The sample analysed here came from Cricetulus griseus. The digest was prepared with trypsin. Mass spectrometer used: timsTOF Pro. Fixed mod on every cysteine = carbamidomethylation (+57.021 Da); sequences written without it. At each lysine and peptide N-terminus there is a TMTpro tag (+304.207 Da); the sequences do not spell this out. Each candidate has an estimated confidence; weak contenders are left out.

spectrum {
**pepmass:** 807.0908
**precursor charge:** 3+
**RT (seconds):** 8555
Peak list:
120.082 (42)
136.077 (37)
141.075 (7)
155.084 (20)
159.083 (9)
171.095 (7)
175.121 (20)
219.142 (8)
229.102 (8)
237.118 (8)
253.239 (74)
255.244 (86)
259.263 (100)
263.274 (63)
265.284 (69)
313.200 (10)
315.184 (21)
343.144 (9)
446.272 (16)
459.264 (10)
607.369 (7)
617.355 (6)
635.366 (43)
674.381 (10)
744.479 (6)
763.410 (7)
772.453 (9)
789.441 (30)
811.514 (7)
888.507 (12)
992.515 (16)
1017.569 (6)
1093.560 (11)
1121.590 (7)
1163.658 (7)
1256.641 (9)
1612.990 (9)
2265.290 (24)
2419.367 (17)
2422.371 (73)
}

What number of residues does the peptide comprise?
The peptide is 19 residues long.

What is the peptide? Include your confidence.
- TTQPGVQFYTGNFLDGTLR (almost certain, 99%)

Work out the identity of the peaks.
m/z 120.082: immonium F
m/z 136.077: immonium Y
m/z 175.121: y1
m/z 446.272: y4
m/z 607.369: a3
m/z 617.355: b3-H2O
m/z 635.366: b3
m/z 674.381: y6
m/z 789.441: b5
m/z 888.507: b6
m/z 992.515: y9
m/z 1093.560: y10
m/z 1256.641: y11

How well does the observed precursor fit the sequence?
Using the theoretical m/z of 807.0907, one obtains an error of +0.1 ppm.